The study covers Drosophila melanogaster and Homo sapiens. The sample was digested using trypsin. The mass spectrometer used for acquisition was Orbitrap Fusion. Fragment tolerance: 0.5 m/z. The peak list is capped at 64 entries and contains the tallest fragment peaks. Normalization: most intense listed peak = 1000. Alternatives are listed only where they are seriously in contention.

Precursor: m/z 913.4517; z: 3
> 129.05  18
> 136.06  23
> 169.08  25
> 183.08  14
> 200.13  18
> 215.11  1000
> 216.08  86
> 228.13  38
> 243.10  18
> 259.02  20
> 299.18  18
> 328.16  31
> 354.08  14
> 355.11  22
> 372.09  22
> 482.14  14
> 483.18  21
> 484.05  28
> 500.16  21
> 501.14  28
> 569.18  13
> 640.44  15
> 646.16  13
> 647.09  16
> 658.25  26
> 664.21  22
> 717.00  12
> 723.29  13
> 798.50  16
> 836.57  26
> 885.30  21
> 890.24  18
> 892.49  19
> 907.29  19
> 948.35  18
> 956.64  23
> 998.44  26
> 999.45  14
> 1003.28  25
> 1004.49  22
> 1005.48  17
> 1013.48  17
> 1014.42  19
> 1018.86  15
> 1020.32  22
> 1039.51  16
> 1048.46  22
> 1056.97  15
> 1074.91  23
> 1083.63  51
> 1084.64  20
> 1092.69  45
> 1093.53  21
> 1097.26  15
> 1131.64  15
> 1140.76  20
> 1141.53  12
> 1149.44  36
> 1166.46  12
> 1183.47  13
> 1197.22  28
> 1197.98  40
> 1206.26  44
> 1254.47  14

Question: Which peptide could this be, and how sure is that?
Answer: QNEEYKDLYDEVKEELSALNIPV, probability 99%

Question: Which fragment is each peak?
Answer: 215.11 y2, 328.16 y3, 372.09 b3, 501.14 b4, 664.21 b5, 1020.32 b8, 1092.69 b18++, 1206.26 b20++, 355.11 b3-NH3, 483.18 b4-H2O, 484.05 b4-NH3, 1083.63 b18-H2O++, 136.06 Imm-Y

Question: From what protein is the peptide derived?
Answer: H/ACA ribonucleoprotein complex subunit 2 (NHP2, Q9V3U2, Drosophila melanogaster), residues 138 to 160.

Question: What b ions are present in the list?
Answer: b3, b4, b5, b8, b18 and b20.